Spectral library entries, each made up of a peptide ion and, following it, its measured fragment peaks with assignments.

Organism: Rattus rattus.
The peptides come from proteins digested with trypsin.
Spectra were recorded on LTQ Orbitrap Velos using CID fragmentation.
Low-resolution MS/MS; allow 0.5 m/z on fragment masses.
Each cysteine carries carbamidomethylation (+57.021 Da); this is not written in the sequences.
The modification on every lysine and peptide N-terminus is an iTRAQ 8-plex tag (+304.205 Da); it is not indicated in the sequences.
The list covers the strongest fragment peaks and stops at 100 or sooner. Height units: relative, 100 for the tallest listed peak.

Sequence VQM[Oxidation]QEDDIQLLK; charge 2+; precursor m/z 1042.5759
376.37 | 2% "a1"; 404.35 | 9% "b1"; 451.36 | 15% "y1"; 452.36 | 2% "y1 isotope"; 532.36 | 7% "b2";
564.43 | 6% "y2"; 615.43 | 2%; 677.61 | 4% "y3"; 679.45 | 2% "b3"; 729.47 | 2%;
743.55 | 2%; 788.62 | 3% "y4-17"; 805.66 | 3% "y4"; 807.60 | 2%; 872.59 | 3%;
917.78 | 2%; 918.78 | 13% "y5"; 919.79 | 5% "y5 isotope"; 936.69 | 3%; 987.62 | 9%;
988.74 | 6%; 989.64 | 4%; 1001.98 | 7%; 1002.71 | 3%; 1005.80 | 2%;
1010.88 | 100%; 1011.81 | 3%; 1051.61 | 5% "b6"; 1052.61 | 2% "b6 isotope"; 1102.61 | 9%;
1103.60 | 3%; 1148.67 | 6%; 1149.72 | 3%; 1166.60 | 14% "b7"; 1167.57 | 6% "b7 isotope";
1215.68 | 4%; 1216.68 | 2%; 1277.77 | 3% "y8"; 1278.79 | 2% "y8 isotope"; 1279.69 | 7% "b8";
1280.66 | 2% "b8 isotope"; 1325.63 | 2%; 1343.68 | 4%; 1344.67 | 2%; 1388.04 | 1%;
1388.84 | 2%; 1389.70 | 2% "b9-18"; 1390.66 | 2%; 1405.83 | 2% "y9"; 1406.91 | 1% "y9 isotope";
1407.70 | 4% "b9"; 1408.73 | 3% "b9 isotope"; 1456.76 | 6%; 1457.79 | 2%; 1488.84 | 4%;
1489.90 | 2%; 1520.77 | 5% "b10"; 1521.82 | 4% "b10 isotope"; 1552.80 | 3% "y10"; 1569.85 | 8%;
1570.83 | 5%; 1586.91 | 1%; 1587.90 | 2%; 1599.02 | 2%; 1599.84 | 4%;
1600.81 | 2%; 1615.85 | 2% "b11-18"; 1616.86 | 5% "b11-17"; 1617.86 | 3% "b11-17 isotope"; 1632.84 | 2%;
1633.81 | 14% "b11"; 1634.83 | 10% "b11 isotope"; 1650.85 | 2%; 1651.80 | 2%; 1662.87 | 2% "y11-18";
1663.87 | 4% "y11-17"; 1664.84 | 2% "y11-17 isotope"; 1680.88 | 3% "y11"; 1681.82 | 2% "y11 isotope"; 1698.16 | 1%;
1698.97 | 1%; 1715.95 | 16%; 1716.93 | 11%; 1761.95 | 2%; 1762.96 | 2%;
1779.19 | 2%; 1780.01 | 15%; 1780.98 | 11%; 1781.94 | 1%; 1799.99 | 2%;
1801.09 | 1%; 1802.03 | 4%; 1803.02 | 2%; 1864.01 | 2%; 1864.99 | 2%;
1866.00 | 5%; 1867.02 | 3%; 1937.86 | 1%; 1938.97 | 2%; 1941.98 | 2%
Conf.: 99%

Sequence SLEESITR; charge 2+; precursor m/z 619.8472
175.20 | 3% "y1"; 201.16 | 5%; 203.20 | 2%; 219.32 | 4%; 241.19 | 3%;
259.18 | 6% "y2-17"; 305.42 | 2%; 362.33 | 2%; 364.46 | 2%; 373.77 | 2%;
374.40 | 8%; 389.36 | 2% "y3"; 392.31 | 10% "b1"; 411.99 | 2%; 416.91 | 2%;
451.43 | 5%; 458.42 | 2% "y4-18"; 459.39 | 4% "y4-17"; 464.21 | 2%; 476.32 | 28% "y4";
477.34 | 8%; 487.40 | 7% "b2-18"; 488.44 | 2% "b2-18 isotope"; 492.72 | 2%; 495.84 | 3%;
505.23 | 7%; 506.40 | 2%; 512.91 | 2%; 525.43 | 2%; 533.12 | 4%;
537.63 | 2%; 539.76 | 2%; 548.61 | 2%; 549.58 | 3%; 552.95 | 2%;
559.74 | 2%; 566.81 | 3%; 574.41 | 2%; 576.36 | 2%; 577.24 | 2%;
579.61 | 2%; 587.40 | 5% "y5-18"; 588.48 | 6%; 589.61 | 2%; 591.39 | 2%;
633.63 | 2%; 634.42 | 14% "b3"; 635.45 | 4% "b3 isotope"; 703.43 | 2%; 704.26 | 2%;
705.13 | 2%; 716.70 | 2%; 720.34 | 2%; 734.42 | 13% "y6"; 735.48 | 9%;
736.67 | 2%; 745.59 | 2%; 763.55 | 15% "b4"; 764.59 | 5% "b4 isotope"; 775.60 | 2%;
829.35 | 2%; 832.55 | 5% "b5-18"; 833.59 | 2% "b5-18 isotope"; 847.54 | 23% "y7"; 848.61 | 6% "y7 isotope";
850.55 | 8% "b5"; 851.49 | 2% "b5 isotope"; 916.58 | 8%; 917.74 | 5%; 934.58 | 100%;
935.56 | 37%; 945.56 | 6% "b6-18"; 946.65 | 2% "b6-18 isotope"; 963.69 | 4% "b6"; 1016.62 | 2%;
1018.62 | 4%; 1019.68 | 3%; 1020.65 | 8%; 1021.64 | 5%; 1046.85 | 2%;
1064.62 | 4% "b7"; 1065.67 | 4%; 1072.69 | 2%; 1074.74 | 3%; 1075.66 | 5%;
1076.83 | 5%; 1077.61 | 3%; 1078.62 | 5%; 1079.71 | 2%; 1080.81 | 2%;
1090.75 | 5%; 1091.79 | 3%; 1092.81 | 3%; 1093.70 | 3%; 1094.74 | 7%;
1095.90 | 5%; 1096.69 | 8%; 1097.58 | 3%; 1098.67 | 4%; 1099.62 | 3%
Conf.: 99%

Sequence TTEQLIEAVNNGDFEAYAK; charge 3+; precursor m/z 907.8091
439.40 | 13%; 451.40 | 60% "y1"; 452.34 | 10% "y1 isotope"; 495.71 | 13%; 522.37 | 77% "y2";
523.42 | 11% "y2 isotope"; 560.43 | 34% "b7^2+"; 596.03 | 42% "b8^2+"; 636.47 | 12% "b3 or b9-18^2+"; 645.22 | 12%;
646.11 | 11%; 660.36 | 13%; 684.45 | 10%; 685.50 | 96% "y3"; 686.50 | 22% "y3 isotope";
717.12 | 18% "y10^2+"; 731.38 | 12%; 748.42 | 10%; 750.86 | 16%; 756.55 | 95% "y4";
757.59 | 31% "y4 isotope"; 759.46 | 12% "b11^2+"; 760.34 | 9%; 764.51 | 24% "b4"; 766.64 | 10% "y11^2+";
788.26 | 33% "b12^2+"; 802.32 | 11%; 818.73 | 8%; 830.46 | 11%; 837.16 | 15%;
845.73 | 9% "b13^2+"; 847.49 | 9%; 866.68 | 11% "y13^2+"; 867.60 | 23%; 868.46 | 16%;
876.21 | 11%; 877.58 | 55% "b5"; 878.54 | 22% "b5 isotope"; 879.63 | 8%; 881.36 | 15%;
918.72 | 8%; 965.32 | 8%; 966.27 | 9%; 975.24 | 27%; 976.27 | 10%;
983.80 | 15% "b15^2+"; 990.66 | 98% "b6"; 991.66 | 44% "b6 isotope"; 992.69 | 8%; 1010.40 | 28%;
1011.19 | 26%; 1019.22 | 29% "b16^2+"; 1021.34 | 8%; 1031.68 | 8%; 1032.63 | 30% "y6";
1033.65 | 16% "y6 isotope"; 1047.63 | 8%; 1091.78 | 8%; 1092.76 | 13%; 1100.88 | 20% "b17^2+";
1101.68 | 9%; 1118.80 | 8%; 1119.68 | 57% "b7"; 1120.63 | 31% "b7 isotope"; 1121.64 | 8%;
1127.47 | 8%; 1128.33 | 8%; 1136.47 | 25%; 1137.23 | 11%; 1147.62 | 39% "y7";
1148.62 | 22% "y7 isotope"; 1190.65 | 56% "b8"; 1191.69 | 28% "b8 isotope"; 1200.79 | 12%; 1204.62 | 34% "y8";
1205.62 | 16% "y8 isotope"; 1209.37 | 41%; 1210.26 | 18%; 1243.89 | 9%; 1250.30 | 11%;
1251.36 | 17%; 1252.07 | 19%; 1252.84 | 35%; 1289.70 | 100% "b9"; 1290.66 | 57% "b9 isotope";
1291.69 | 15%; 1318.64 | 15% "y9"; 1319.60 | 9% "y9 isotope"; 1397.68 | 8%; 1403.71 | 13% "b10";
1404.70 | 9% "b10 isotope"; 1415.66 | 8% "y10-17"; 1432.66 | 24% "y10"; 1433.69 | 18% "y10 isotope"; 1509.62 | 8%;
1511.69 | 9%; 1947.27 | 10%; 1962.85 | 17%; 1992.17 | 15%; 1994.09 | 13%
Conf.: 99%

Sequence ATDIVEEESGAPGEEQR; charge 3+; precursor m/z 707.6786
219.22 | 2%; 229.22 | 3%; 241.12 | 11%; 242.16 | 2%; 256.18 | 2%;
259.16 | 12%; 260.12 | 2%; 284.25 | 3%; 303.29 | 6% "y2"; 310.27 | 1%;
328.28 | 1%; 352.30 | 2%; 358.41 | 8% "y6^2+"; 370.17 | 4%; 376.38 | 4% "b1";
385.32 | 2%; 387.31 | 4%; 388.26 | 6%; 413.27 | 1%; 414.34 | 1%;
432.36 | 5% "y3"; 433.34 | 1% "y3 isotope"; 439.24 | 2%; 451.35 | 4%; 457.27 | 3%;
467.53 | 1%; 475.35 | 2%; 477.41 | 3% "b2"; 478.41 | 1% "b2 isotope"; 487.19 | 3%;
514.22 | 3%; 531.98 | 8% "b7^2+"; 561.37 | 2%; 574.41 | 1%; 578.51 | 1%;
587.55 | 3% "b8-18^2+"; 592.37 | 9% "b3"; 593.48 | 5% "b3 isotope"; 594.60 | 2%; 596.50 | 10% "b8^2+";
597.42 | 1%; 603.41 | 2%; 618.33 | 8% "y5"; 619.32 | 2% "y5 isotope"; 621.54 | 3%;
622.34 | 2%; 623.46 | 6%; 630.85 | 6%; 631.46 | 2%; 632.44 | 2%;
636.50 | 2%; 640.09 | 4% "b9^2+"; 641.45 | 2%; 643.55 | 1%; 646.46 | 2%;
647.54 | 1%; 648.45 | 2%; 649.45 | 2%; 650.57 | 2%; 655.66 | 4%;
656.42 | 2%; 659.62 | 14% "y12^2+ or b10-18^2+"; 661.05 | 2%; 664.59 | 3%; 669.10 | 2%;
671.63 | 1%; 673.56 | 1%; 675.56 | 5%; 677.58 | 1%; 679.50 | 2%;
705.51 | 2% "b4"; 714.72 | 4%; 715.44 | 100% "y6"; 716.44 | 36% "y6 isotope"; 717.48 | 5%;
752.64 | 2%; 778.51 | 1%; 786.51 | 10% "y7"; 787.41 | 3% "y7 isotope"; 803.62 | 1%;
804.56 | 30% "b5"; 805.56 | 10% "b5 isotope"; 806.52 | 2%; 843.60 | 11% "y8"; 844.54 | 5% "y8 isotope";
845.59 | 2%; 859.64 | 2%; 930.54 | 3% "y9"; 931.55 | 2% "y9 isotope"; 933.63 | 11% "b6";
934.69 | 5% "b6 isotope"; 963.64 | 2%; 964.63 | 1%; 1062.71 | 4% "b7"; 1063.78 | 2% "b7 isotope";
1191.63 | 1%; 1335.81 | 2%; 1406.80 | 5% "b11"; 1407.75 | 4% "b11 isotope"; 1408.74 | 2%
Conf.: 99%

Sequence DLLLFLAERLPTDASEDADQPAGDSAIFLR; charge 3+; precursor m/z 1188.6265
342.23 | 6%; 356.39 | 5%; 373.29 | 10%; 384.17 | 14%; 420.37 | 73% "b1";
421.35 | 17% "b1 isotope"; 427.19 | 14%; 428.00 | 8%; 435.45 | 21% "y3"; 499.30 | 10%;
533.24 | 28%; 585.41 | 10%; 611.41 | 13%; 618.36 | 15%; 646.48 | 21% "b3";
688.80 | 12% "b9^2+"; 706.47 | 45% "y6"; 707.48 | 20% "y6 isotope"; 713.46 | 10%; 724.33 | 8%;
725.38 | 13%; 759.53 | 10% "b4"; 760.35 | 20%; 761.66 | 7%; 775.58 | 16%;
826.28 | 14%; 842.60 | 8%; 851.96 | 5%; 888.93 | 6%; 906.77 | 10% "b5";
907.73 | 6% "b5 isotope"; 914.45 | 9%; 949.53 | 13% "y9"; 985.68 | 13%; 991.56 | 6%;
1001.39 | 9%; 1019.84 | 8% "b6"; 1029.59 | 5%; 1041.51 | 7%; 1044.65 | 17%;
1046.66 | 49% "y10"; 1047.62 | 19% "y10 isotope"; 1048.48 | 6%; 1049.79 | 18%; 1050.63 | 11%;
1090.89 | 15% "b7"; 1092.59 | 12%; 1138.91 | 6%; 1156.70 | 39% "y11-18"; 1157.68 | 78% "y11-17";
1158.57 | 78%; 1159.53 | 18%; 1160.70 | 7%; 1202.54 | 10%; 1219.81 | 28% "b8";
1235.94 | 5%; 1269.86 | 5%; 1289.75 | 20% "y12"; 1291.77 | 14%; 1299.97 | 6%;
1360.67 | 100% "y13"; 1361.73 | 29% "y13 isotope"; 1369.74 | 11%; 1371.69 | 7%; 1374.35 | 15%;
1383.89 | 12%; 1393.71 | 13%; 1462.11 | 8%; 1466.53 | 7%; 1475.88 | 5% "y14";
1478.06 | 12%; 1489.20 | 5%; 1492.02 | 26%; 1497.88 | 15%; 1498.51 | 5%;
1516.89 | 21%; 1517.84 | 26%; 1559.92 | 20%; 1560.94 | 7%; 1574.62 | 29%;
1632.73 | 11%; 1653.87 | 10%; 1658.05 | 14%; 1692.03 | 5% "y16"; 1708.95 | 6%;
1746.64 | 9%; 1762.94 | 51% "y17"; 1763.99 | 34% "y17 isotope"; 1765.12 | 6%; 1802.06 | 8% "b13";
1861.87 | 13%; 1878.64 | 14%; 1902.24 | 24%; 1935.52 | 8%; 1960.17 | 8% "b15";
1971.25 | 12%; 1972.08 | 6%; 1973.16 | 5%; 1974.20 | 5%; 1979.65 | 10%
Conf.: 99%